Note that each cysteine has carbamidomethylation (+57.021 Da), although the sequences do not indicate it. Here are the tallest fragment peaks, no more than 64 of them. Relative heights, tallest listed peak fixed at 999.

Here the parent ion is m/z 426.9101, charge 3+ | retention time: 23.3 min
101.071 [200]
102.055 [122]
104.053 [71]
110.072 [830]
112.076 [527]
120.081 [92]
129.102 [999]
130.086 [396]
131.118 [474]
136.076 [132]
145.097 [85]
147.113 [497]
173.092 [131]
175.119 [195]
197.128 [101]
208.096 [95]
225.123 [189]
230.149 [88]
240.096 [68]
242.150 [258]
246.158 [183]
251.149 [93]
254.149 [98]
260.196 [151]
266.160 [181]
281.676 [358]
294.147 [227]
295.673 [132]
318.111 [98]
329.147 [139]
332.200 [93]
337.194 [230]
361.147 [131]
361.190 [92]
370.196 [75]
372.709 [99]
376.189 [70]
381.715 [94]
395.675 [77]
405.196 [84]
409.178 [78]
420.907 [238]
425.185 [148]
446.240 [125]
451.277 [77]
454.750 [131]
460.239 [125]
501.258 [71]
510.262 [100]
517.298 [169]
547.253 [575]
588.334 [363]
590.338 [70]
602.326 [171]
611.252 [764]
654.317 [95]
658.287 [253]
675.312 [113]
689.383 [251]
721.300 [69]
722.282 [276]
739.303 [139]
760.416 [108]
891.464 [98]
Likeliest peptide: HKPK(fo)ATAEQLK
Probability correct: 85%
Other possibilities: none found
Elemental formula: C56H95N17O17
Error: -0.6 ppm
Explained intensity: 45%
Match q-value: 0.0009
Protein: Albumin (Alb, P07724)
Position in protein: 559-569
Observed mass: 1277.708 Da
Ion assignments:
129.102  y1-H2O
110.072  immonium H
147.113  y1
130.086  y1-NH3
588.334  y5
689.383  y6
420.907  p-H2O³⁺
337.194  b6-H2O²⁺
101.071  immonium Q
266.160  b2
517.298  y4
260.196  y2
329.147  int(AEQ)
295.673  b5²⁺
446.240  b8²⁺
102.055  immonium E
760.416  y7
510.262  b9²⁺
372.709  b7-H2O²⁺
891.464  b8
381.715  b7²⁺
251.149  b4-H2O²⁺
501.258  b9-H2O²⁺
590.338  b5

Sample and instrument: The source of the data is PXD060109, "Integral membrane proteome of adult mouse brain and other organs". The sample is from Mus musculus. Experimental condition: genotype: wild type; material: lung; extract: integral membrane fraction (carbonate-extracted); time: adult. Protease used: trypsin.